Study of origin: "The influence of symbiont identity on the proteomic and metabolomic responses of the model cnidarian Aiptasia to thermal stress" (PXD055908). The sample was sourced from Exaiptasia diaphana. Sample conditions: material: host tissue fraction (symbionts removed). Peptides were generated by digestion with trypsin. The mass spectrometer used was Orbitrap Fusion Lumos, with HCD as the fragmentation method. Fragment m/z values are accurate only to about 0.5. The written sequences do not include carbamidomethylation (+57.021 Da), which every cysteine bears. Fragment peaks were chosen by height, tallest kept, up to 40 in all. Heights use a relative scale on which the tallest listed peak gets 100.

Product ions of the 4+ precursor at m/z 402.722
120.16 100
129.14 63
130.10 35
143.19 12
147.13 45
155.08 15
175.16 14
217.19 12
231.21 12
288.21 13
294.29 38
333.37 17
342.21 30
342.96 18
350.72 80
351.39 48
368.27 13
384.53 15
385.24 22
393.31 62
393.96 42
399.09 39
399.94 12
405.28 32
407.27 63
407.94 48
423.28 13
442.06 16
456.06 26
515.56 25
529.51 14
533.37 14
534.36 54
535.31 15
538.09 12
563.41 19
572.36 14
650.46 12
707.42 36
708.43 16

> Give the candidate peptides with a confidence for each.
KGFPNRIPFQEFK, probability 99%

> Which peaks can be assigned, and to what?
y1 = 147.13, y2 = 294.29, y3 = 423.28, y9(3+) = 393.96, b3 = 333.37, b6(2+) = 350.72, b7(2+) = 407.27, b8(2+) = 456.06, b9(2+) = 529.51, y1-18 = 129.14, imm F = 120.16

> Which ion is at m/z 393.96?
The annotation at m/z 393.96 is y9(3+), which stands for the last 9 residues (NRIPFQEFK), charge 3+.

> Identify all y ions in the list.
y1, y2, y3 and y9.

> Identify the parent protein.
Myosin heavy chain (A0A913XA98), residues 694 to 706 (other genes whose proteins hold it: 1).